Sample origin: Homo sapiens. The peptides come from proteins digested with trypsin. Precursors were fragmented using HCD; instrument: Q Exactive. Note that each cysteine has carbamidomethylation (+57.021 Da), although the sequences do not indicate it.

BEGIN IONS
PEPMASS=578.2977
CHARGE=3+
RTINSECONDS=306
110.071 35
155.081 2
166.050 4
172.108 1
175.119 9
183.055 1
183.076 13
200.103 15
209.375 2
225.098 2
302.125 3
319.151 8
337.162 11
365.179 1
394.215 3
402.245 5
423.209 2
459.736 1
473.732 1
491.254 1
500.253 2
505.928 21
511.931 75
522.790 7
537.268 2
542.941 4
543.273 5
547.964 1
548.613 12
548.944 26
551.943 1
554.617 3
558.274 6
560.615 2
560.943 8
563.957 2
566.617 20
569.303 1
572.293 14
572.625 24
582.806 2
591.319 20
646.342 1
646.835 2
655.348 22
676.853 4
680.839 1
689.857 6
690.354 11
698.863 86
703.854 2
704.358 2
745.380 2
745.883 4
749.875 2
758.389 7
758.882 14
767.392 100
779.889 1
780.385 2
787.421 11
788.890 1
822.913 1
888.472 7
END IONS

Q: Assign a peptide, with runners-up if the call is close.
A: AQHSQHRTPCKGGIR
Conf.: 0.99

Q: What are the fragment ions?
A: 175.12 y1, 402.25 y4, 787.42 y7, 394.22 y7(2+), 888.47 y8, 522.79 y9(2+), 591.32 y10(2+), 655.35 y11(2+), 698.86 y12(2+), 767.39 y13(2+), 511.93 y13(3+), 554.62 y14(3+), 200.10 b2, 337.16 b3, 423.21 b7(2+), 473.73 b8(2+), 779.89 b14(2+), 582.81 y10-17(2+), 646.34 y11-18(2+), 646.84 y11-17(2+), 689.86 y12-18(2+), 690.35 y12-17(2+), 758.39 y13-18(2+), 758.88 y13-17(2+), 822.91 y14-17(2+), 183.08 b2-17, 319.15 b3-18, 172.11 a2, 572.29 precursor-18(3+), 572.63 precursor-17(3+), 225.10 internal HS, 110.07 imm(H), 780.39 b14(2+) isotope